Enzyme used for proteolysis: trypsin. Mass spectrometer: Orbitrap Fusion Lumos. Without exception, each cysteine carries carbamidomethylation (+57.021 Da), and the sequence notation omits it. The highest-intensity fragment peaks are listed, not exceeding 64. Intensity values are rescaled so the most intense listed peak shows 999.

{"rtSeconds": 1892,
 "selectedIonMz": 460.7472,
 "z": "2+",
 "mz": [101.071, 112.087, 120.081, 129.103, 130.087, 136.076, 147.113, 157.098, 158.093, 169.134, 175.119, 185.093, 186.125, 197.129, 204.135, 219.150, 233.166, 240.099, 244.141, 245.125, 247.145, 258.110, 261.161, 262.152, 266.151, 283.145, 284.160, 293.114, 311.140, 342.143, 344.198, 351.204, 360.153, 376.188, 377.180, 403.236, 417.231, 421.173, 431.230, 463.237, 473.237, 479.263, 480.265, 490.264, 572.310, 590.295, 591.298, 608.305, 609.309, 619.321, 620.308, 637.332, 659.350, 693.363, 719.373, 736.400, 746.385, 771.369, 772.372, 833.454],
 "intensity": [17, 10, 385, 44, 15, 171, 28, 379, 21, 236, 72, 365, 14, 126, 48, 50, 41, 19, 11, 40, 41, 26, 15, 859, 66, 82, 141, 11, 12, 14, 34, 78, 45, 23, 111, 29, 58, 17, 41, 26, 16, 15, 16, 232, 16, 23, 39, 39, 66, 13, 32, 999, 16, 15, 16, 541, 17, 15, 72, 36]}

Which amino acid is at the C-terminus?
R (arginine).

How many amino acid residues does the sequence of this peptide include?
Its length is 8 residues.

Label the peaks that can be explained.
ion	m/z
y1 +R	175.119
y2 +S	262.152
y3 +N[Deamidated]	377.180
y4 +I	490.264
y5 +F	637.332
y6 +V	736.400
y7 +P	833.454
y7++	417.231
b2 +SP	185.093
b3 +V	284.160
b4 +F	431.230
y1-NH3	158.093
y2-H2O	244.141
y2-NH3	245.125
y3-NH3	360.153
y4-NH3	473.237
y5-H2O	619.321
y5-NH3	620.308
y6-NH3	719.373
b3-H2O	266.151
a2	157.098
a4	403.236
PV-CO internal	169.134
PV internal	197.129
VF-CO internal	219.150
FI-CO internal	233.166
VF internal	247.145
FI internal	261.161
PVF internal	344.198
FIN[Deamidated] internal	376.188
PVFIN[Deamidated] internal	572.310
immonium R-NH3	112.087
immonium F	120.081

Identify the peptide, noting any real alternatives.
SPVFIN[Deamidated]SR, near certain

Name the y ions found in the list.
y1, y2, y3, y4, y5, y6 and y7.

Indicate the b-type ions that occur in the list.
b2, b3 and b4.

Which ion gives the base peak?
The signal at m/z 637.332 corresponds to y5, namely the last 5 residues (FINSR), charge 1+.